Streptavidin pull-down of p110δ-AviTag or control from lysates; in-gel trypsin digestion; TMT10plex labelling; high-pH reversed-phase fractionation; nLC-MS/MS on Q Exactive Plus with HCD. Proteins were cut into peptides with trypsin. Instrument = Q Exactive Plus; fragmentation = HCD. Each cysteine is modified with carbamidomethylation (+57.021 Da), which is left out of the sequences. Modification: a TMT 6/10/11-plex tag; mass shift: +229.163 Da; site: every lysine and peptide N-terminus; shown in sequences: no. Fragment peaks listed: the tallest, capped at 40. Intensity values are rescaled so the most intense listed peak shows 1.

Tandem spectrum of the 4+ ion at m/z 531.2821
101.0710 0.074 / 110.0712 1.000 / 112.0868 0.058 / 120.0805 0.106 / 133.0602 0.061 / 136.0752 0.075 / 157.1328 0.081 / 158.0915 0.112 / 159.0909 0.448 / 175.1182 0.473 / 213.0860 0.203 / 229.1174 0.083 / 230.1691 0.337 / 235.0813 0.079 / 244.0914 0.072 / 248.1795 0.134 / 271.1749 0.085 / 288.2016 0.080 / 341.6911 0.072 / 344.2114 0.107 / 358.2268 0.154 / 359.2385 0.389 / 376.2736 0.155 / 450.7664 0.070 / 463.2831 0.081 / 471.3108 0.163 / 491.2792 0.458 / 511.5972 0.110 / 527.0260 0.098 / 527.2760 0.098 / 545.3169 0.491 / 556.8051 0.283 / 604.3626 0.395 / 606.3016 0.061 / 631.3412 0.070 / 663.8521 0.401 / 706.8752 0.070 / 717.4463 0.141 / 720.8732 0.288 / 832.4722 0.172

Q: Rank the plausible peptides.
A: QLCLRPDVDNHWALR
ID confidence: secure

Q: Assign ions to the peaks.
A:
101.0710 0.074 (imm Q) / 110.0712 1.000 (imm H) / 112.0868 0.058 (imm R-NH3) / 120.0805 0.106 (unknown) / 133.0602 0.061 (unknown) / 136.0752 0.075 (unknown) / 157.1328 0.081 (unknown) / 158.0915 0.112 (y1-NH3+) / 159.0909 0.448 (imm W) / 175.1182 0.473 (y1+) / 213.0860 0.203 (int(PD)) / 229.1174 0.083 (unknown) / 230.1691 0.337 (intact tag) / 235.0813 0.079 (unknown) / 244.0914 0.072 (unknown) / 248.1795 0.134 (unknown) / 271.1749 0.085 (y2-NH3+) / 288.2016 0.080 (y2+) / 341.6911 0.072 (y5++) / 344.2114 0.107 (unknown) / 358.2268 0.154 (b1+) / 359.2385 0.389 (y3+) / 376.2736 0.155 (unknown) / 450.7664 0.070 (b5++) / 463.2831 0.081 (unknown) / 471.3108 0.163 (b2+) / 491.2792 0.458 (unknown) / 511.5972 0.110 (unknown) / 527.0260 0.098 (prec-NH3++++) / 527.2760 0.098 (int(CLRP)) / 545.3169 0.491 (y4+) / 556.8051 0.283 (b7++) / 604.3626 0.395 (unknown) / 606.3016 0.061 (unknown) / 631.3412 0.070 (b3+) / 663.8521 0.401 (b9++) / 706.8752 0.070 (unknown) / 717.4463 0.141 (unknown) / 720.8732 0.288 (b10++) / 832.4722 0.172 (unknown)

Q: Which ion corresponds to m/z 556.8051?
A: The annotation at m/z 556.8051 is b7++, which stands for the first 7 residues (QLCLRPD), charge 2+.